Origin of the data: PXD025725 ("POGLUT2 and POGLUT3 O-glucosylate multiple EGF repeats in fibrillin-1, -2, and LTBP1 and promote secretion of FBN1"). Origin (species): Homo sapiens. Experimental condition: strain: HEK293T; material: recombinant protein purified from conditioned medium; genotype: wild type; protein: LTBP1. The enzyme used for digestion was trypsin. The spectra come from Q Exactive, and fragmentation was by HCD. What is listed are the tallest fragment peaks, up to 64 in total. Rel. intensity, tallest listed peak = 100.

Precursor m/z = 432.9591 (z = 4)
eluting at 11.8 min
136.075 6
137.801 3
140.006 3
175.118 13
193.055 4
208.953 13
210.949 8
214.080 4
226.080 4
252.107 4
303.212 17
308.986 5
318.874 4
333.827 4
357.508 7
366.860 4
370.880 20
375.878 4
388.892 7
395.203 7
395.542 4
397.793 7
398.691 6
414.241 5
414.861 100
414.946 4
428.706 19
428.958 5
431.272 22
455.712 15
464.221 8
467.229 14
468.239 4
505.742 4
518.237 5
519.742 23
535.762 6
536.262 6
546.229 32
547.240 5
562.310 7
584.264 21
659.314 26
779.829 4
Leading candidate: RMEELHNQEMQKR
Confidence in the match: 0.99
Alternatives: n/a
Modifications: none; Monoisotopic mass: 1727.8196 Da; Error: -7.1 ppm; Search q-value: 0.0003; Protein match: Splicing factor, proline- and glutamine-rich (SFPQ, P23246); Position in protein: 548-560; Taxon: Homo sapiens; Measured neutral mass: 1727.807 Da; Order taken from the database: R1-E4
Matched peaks: 175.118 (y1), 252.107 (internal-HN), 303.212 (y2), 357.508 (y8+++), 395.203 (y9+++), 398.691 (b6++), 414.241 (y3-NH3), 428.706 (parent-NH3++++), 428.958 (parent-NH3++++ isotope), 431.272 (y3), 455.712 (b7++), 467.229 (y7++), 518.237 (a4), 519.742 (b8++), 535.762 (y8++), 536.262 (y8++ isotope), 546.229 (b4), 562.310 (y4), 584.264 (b9++), 659.314 (b5)